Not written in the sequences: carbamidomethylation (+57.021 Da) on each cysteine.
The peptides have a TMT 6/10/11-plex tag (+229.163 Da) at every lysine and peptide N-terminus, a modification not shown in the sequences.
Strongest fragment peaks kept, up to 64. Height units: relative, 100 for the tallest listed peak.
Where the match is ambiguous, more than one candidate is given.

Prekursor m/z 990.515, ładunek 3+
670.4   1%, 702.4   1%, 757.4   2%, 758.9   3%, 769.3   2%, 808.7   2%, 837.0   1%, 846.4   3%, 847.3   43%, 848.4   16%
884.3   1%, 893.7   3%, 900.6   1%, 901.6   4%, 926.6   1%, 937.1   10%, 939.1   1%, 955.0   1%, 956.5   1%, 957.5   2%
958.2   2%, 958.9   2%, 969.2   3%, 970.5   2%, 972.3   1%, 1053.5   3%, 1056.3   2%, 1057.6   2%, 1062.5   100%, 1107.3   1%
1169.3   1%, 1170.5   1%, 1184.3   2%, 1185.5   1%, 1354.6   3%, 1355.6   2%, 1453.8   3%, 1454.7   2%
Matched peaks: [(757.4, "y7"), (969.2, "y9 +PD"), (1056.3, "y10 +S"), (1184.3, "y11 +Q"), (1354.6, "y13 +GI"), (1453.8, "y14 +V"), (1062.5, "y20^2"), (847.3, "b7"), (758.9, "b13^2"), (808.7, "b14^2 +V"), (893.7, "b16^2 +GI"), (957.5, "b17^2 +Q"), (848.4, "b7 iso1"), (1185.5, "y11 iso1"), (1355.6, "y13 iso1"), (1454.7, "y14 iso1")]
Best match: DSTGAADPPQPHIVGIQSPDQQAALAR
Posterior probability: 90%
Molecular formula: C124[13C]4H206N37[15N]O43
Calculated monoisotopic mass: 2968.5206 Da
Matched intensity: 81%
Cleavages seen: 7 of 26
Protein match: Evolutionarily conserved signaling intermediate in Toll pathway, mitochondrial (ECSIT, Q9BQ95)
Residues: 252-278
Observed mass: 2968.523 Da
Residues whose order the peaks leave open: D1-D7, P8-I13, G15-I16, P19-D20, Q21-R27

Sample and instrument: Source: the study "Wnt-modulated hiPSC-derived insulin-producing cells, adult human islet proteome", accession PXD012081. The analysed material came from Homo sapiens. The sample: run type: fraction series; material: hiPSC-derived pancreatic endocrine cells and adult pancreatic islets (mixed in TMT pool); extract: basic pH reversed-phase peptide fraction. Peptides were generated by digestion with trypsin. Instrument = Orbitrap Fusion; fragmentation = CID. Fragment m/z values are accurate only to about 0.5.